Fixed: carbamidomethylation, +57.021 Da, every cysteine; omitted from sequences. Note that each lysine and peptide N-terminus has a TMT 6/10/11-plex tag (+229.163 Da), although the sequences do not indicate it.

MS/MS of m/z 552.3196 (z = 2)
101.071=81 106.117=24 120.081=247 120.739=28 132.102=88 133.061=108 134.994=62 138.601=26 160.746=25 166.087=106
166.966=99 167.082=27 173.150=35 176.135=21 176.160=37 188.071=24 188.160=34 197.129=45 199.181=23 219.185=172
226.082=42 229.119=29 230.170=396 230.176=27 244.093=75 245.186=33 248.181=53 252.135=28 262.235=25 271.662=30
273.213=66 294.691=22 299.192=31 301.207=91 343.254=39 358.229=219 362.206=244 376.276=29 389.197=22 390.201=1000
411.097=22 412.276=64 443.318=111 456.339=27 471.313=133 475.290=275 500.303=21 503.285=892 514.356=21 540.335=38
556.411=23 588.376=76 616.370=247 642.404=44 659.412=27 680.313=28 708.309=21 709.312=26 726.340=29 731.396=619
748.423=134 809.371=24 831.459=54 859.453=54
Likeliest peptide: CLIDQLL
Assignment confidence: 0.99
Formula: C46[13C]4H87N10[15N]O14S | Calculated mass: 1102.6259 Da | Precursor error: -1.2 ppm | Bond coverage: 6 of 6 | Protein match: Claspin (Claspin, Q8IRB5) | Protein positions: 1459-1465 | Protein's organism: Drosophila melanogaster | Precursor neutral mass: 1102.625 Da | Residues the ladder does not order: none
Labelled peaks: 390.201 is b1 | 503.285 is b2 | 731.396 is b4 | 230.170 is intact tag | 475.290 is a2 | 616.370 is b3 | 362.206 is a1 | 132.102 is y1 | 101.071 is Q immonium | 588.376 is a3 | 244.093 is internal DQ | 859.453 is b5 | 831.459 is a5 | 245.186 is y2 | 229.119 is internal ID

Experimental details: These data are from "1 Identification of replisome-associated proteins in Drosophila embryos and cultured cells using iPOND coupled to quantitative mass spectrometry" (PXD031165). This sample is of Drosophila melanogaster origin. Digestion: trypsin. Ion dissociation was performed by HCD.